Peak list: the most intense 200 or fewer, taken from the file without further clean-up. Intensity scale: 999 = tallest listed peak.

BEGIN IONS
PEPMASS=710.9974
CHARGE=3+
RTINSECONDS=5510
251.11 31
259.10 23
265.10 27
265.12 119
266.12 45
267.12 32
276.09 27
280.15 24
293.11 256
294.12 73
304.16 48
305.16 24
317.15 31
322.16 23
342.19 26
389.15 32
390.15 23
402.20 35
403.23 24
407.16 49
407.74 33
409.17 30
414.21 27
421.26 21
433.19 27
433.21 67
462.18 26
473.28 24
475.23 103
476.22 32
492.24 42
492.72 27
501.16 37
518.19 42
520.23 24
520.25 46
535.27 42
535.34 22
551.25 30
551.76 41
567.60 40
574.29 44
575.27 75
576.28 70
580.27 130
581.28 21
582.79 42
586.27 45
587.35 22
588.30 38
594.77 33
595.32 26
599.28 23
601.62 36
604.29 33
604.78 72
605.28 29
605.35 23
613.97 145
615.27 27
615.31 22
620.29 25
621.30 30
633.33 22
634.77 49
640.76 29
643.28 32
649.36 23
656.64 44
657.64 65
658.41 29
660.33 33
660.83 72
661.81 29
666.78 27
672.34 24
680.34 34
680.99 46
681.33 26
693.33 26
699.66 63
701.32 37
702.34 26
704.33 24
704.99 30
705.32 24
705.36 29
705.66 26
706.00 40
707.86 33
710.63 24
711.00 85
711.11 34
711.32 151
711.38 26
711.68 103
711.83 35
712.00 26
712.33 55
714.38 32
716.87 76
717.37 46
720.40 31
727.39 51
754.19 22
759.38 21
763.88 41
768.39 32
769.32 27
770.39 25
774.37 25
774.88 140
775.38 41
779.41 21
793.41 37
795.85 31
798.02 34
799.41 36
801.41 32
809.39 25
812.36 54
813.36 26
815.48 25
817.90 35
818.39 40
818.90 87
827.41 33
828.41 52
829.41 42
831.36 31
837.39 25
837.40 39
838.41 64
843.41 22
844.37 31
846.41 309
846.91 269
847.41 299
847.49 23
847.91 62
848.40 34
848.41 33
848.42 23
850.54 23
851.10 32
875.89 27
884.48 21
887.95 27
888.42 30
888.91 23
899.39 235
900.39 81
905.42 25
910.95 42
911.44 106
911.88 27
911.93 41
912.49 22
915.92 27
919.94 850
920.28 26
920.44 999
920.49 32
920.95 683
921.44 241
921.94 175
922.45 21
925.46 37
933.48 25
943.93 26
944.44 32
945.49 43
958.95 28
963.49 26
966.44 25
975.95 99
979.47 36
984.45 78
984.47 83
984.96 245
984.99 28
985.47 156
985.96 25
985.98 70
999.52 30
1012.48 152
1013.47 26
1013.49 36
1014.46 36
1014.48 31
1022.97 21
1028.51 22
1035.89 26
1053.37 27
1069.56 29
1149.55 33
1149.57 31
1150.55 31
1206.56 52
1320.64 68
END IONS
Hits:
- YEFGSELLGHLSSMFEER, good
Modifications: none; Molecular formula: C95H139N23O31S; Precursor error: -1.1 ppm; Order not fixed by the main ion series: E6-M14, E17-R18
Peak labels: 265.12: a2+, 266.12: a2+ isotope, 293.11: b2+, 294.12: b2+ isotope, 304.16: y2+, 421.26: internal LLGH, 433.21: y3+, 580.27: y4+, 581.28: y4+ isotope, 656.64: y17+++, 704.99: precursor-H2O+++, 705.32: precursor-H2O+++ isotope, 705.66: precursor-H2O+++ 2nd isotope, 711.00: precursor+++, 774.37: y13++, 817.90: y14++, 818.39: y14++ isotope, 837.40: y15-H2O++, 846.41: y15++, 846.91: y15++ isotope, 847.41: y15++ 2nd isotope, 847.91: y15++ 3rd isotope, 905.42: b16-H2O++, 911.44: y16-NH3++, 911.93: y16-NH3++ isotope, 919.94: y16++, 920.44: y16++ isotope, 920.95: y16++ 2nd isotope, 921.44: y16++ 3rd isotope, 975.95: y17-NH3++, 984.47: y17++

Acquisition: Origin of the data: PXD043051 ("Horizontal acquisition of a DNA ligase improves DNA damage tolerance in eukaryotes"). Organism: Adineta vaga. Sample conditions: material: whole animal soluble protein extract. Digest: trypsin. MS used: timsTOF Pro.